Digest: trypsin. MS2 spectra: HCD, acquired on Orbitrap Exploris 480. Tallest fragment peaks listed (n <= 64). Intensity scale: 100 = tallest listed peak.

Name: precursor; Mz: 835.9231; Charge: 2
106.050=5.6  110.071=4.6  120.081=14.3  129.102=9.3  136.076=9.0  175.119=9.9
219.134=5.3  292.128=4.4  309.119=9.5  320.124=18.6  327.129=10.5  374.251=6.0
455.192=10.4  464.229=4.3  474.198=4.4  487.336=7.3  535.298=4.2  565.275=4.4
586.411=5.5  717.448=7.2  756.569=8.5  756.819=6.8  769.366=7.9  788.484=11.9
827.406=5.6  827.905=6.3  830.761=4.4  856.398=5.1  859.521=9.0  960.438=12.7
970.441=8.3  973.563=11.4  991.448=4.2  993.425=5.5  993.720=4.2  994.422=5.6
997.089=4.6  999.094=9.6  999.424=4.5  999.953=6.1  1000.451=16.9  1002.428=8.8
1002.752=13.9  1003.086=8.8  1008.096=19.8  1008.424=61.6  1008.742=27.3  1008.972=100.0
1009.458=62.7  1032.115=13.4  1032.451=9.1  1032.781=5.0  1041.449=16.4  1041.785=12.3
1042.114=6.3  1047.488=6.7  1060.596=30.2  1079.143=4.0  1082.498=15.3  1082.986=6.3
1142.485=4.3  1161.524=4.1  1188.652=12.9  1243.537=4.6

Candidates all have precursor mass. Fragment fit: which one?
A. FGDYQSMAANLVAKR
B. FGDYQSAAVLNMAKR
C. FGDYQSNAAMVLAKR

C, sequence FGDYQSNAAMVLAKR. b and y ions that find a matching peak: 7 for A, 6 for B and 11 for C.

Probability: 99%
Peak assignments: 1060.596 y(10) | 320.124 b(3) | 120.081 immonium F | 1188.652 y(11) | 788.484 y(7) | 973.563 y(9) | 175.119 y(1) | 859.521 y(8) | 136.076 immonium Y | 487.336 y(4) | 717.448 y(6) | 827.905 p-NH3 2+ isotope | 374.251 y(3) | 827.406 p-NH3 2+ | 586.411 y(5) | 292.128 a(3)
Likely co-fragmented peptide: EGGTFPGGGRYSVTGDNSGFTGTMR, 3+, precursor 836.71. Ions: 464.229 y(4) | 565.275 y(5) | 769.366 y(7) | 856.398 y(8) | 970.441 y(9) | 1142.485 y(11) | 1243.537 y(12)